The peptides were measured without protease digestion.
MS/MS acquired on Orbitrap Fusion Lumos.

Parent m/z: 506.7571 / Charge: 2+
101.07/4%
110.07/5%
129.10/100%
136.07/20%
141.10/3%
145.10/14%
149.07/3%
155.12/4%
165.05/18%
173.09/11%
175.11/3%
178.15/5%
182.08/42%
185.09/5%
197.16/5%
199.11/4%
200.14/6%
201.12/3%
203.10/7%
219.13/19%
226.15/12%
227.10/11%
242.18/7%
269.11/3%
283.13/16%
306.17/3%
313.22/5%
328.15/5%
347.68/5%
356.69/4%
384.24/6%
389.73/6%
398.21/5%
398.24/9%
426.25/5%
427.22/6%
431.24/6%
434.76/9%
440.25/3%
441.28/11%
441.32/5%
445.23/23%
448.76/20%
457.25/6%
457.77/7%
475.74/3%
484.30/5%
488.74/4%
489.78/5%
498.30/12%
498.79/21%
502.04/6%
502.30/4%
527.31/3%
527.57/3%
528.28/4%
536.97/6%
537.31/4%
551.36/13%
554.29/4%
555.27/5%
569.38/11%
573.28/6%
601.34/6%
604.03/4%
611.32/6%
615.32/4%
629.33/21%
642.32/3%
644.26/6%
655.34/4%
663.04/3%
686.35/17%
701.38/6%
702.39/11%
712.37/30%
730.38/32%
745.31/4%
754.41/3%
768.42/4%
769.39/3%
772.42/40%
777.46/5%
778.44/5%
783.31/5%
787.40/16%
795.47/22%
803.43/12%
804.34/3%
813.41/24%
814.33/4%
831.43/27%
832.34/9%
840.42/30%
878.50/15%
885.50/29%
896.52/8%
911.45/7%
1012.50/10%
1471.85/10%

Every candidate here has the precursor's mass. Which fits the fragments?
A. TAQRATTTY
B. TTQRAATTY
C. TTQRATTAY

Option A. Matches among the b and y ions: 12 for A, 7 for B and 4 for C.

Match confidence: very high
Ion assignments: 182.08 y1; 730.38 b7; 840.42 y7; 712.37 y6; 831.43 b8; 813.41 b8-H2O; 629.33 b6; 136.07 imm(Y); 283.13 y2; 145.10 a2; 803.43 a8; 173.09 b2; 702.39 a7; 1012.50 prec; 911.45 y8; 601.34 a6; 611.32 b6-H2O; 457.25 b4; 347.68 y6-H2O^2; 528.28 b5; 101.07 imm(Q); 356.69 y6^2; 306.17 b6-H2O^2